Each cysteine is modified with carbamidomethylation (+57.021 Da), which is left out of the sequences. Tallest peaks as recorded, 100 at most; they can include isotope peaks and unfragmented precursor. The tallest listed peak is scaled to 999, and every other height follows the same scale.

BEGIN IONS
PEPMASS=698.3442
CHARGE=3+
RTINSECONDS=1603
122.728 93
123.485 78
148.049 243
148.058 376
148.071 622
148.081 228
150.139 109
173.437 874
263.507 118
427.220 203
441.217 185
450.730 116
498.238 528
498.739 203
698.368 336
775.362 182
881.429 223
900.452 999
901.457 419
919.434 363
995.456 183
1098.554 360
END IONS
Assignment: GASSRPTSHNPTPAASQPSSR
Conf.: 60%
Alternatives: none close
Precursor neutral mass: 2092.011 Da
Identified fragments: 900.452 = y(9), 450.730 = y(9)^2+, 1098.554 = y(11), 881.429 = b(9), 441.217 = b(9)^2+, 995.456 = b(10), 498.238 = b(10)^2+, 498.739 = b(10)^2+ iso1, 901.457 = y(9) iso1

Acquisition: The sample analysed here came from Mus musculus. Sample conditions: material: testis lysate; treatment: SLX/SLXL1 antibody immunoprecipitation. Digestion enzyme: trypsin. Fragmentation: HCD.